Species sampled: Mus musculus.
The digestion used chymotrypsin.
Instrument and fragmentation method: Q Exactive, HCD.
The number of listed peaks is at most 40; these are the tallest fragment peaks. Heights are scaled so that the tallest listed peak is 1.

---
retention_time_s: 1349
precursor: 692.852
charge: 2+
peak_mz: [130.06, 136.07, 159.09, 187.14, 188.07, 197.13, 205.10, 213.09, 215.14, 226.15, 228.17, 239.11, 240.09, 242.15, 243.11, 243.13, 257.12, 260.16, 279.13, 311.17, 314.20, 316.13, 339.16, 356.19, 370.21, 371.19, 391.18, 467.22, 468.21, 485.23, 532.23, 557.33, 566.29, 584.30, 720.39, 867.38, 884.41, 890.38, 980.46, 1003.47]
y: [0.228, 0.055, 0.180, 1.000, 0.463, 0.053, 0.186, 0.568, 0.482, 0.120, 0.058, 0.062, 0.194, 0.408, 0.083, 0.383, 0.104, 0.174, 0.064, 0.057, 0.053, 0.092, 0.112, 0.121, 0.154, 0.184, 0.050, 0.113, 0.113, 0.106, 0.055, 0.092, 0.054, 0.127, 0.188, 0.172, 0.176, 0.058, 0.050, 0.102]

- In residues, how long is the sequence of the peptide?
  Residue count: 12.

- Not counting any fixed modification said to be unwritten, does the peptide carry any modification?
  No, there is none to report.

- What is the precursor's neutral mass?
  Multiplying (m/z − 1.00728) by 2 gives a neutral mass of 1383.689 Da.

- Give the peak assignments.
  m/z 242.15: y2-18
m/z 243.13: y2-17
m/z 371.19: y3-17
m/z 884.41: b8
m/z 260.16: y2
m/z 867.38: b8-17
m/z 370.21: y3-18
m/z 584.30: b5
m/z 356.19: b3
m/z 468.21: b4-17
m/z 467.22: b4-18
m/z 339.16: b3-17
m/z 485.23: b4
m/z 243.11: b2
m/z 566.29: b5-18
m/z 980.46: b9-17

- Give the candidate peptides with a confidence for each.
  QNLEVENGLQQL (0.99)